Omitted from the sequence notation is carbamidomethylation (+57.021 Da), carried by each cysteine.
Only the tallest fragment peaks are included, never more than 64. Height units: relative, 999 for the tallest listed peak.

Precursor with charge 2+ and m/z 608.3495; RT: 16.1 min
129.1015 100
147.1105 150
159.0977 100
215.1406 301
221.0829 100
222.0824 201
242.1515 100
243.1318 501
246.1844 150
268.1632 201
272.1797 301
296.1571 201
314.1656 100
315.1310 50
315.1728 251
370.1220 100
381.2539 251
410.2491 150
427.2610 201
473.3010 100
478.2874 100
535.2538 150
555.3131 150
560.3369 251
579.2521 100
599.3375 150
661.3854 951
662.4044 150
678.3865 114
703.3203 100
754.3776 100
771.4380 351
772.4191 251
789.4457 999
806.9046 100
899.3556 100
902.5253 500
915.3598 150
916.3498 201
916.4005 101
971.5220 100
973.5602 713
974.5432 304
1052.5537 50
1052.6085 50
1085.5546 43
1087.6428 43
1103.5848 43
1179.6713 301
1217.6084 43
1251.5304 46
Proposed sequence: ELALQTSQVVK
Match probability: 99%
Could also be: -
Precursor error: -2.1 ppm; Bond coverage: 8 of 10; Observed mass: 1214.684 Da; Order not fixed by the main ion series: E1-L2, Q8-V9
Fragment ions: y_1 (147.11) | y_2 (246.18) | y_4 (473.30) | y_5 (560.34) | y_6 (661.39) | y_7 (789.45) | y_8 (902.53) | y_9 (973.56) | b_2 (243.13) | b_3 (314.17) | b_4 (427.26) | b_5 (555.31) | y_1-H2O (129.10) | y_7-H2O (771.44) | y_7-NH3 (772.42) | y_9-H2O++ (478.29) | b_3-H2O (296.16) | b_10-NH3 (1052.55) | a_2 (215.14) | p-H2O++ (599.34)

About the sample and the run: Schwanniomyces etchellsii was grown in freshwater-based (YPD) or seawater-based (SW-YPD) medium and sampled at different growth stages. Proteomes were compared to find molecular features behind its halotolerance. Sample details: organism: Schwanniomyces etchellsii; strain: CECT 11406; material: yeast cells. Enzymatic digestion was performed using trypsin. Instrument: TripleTOF 6600+.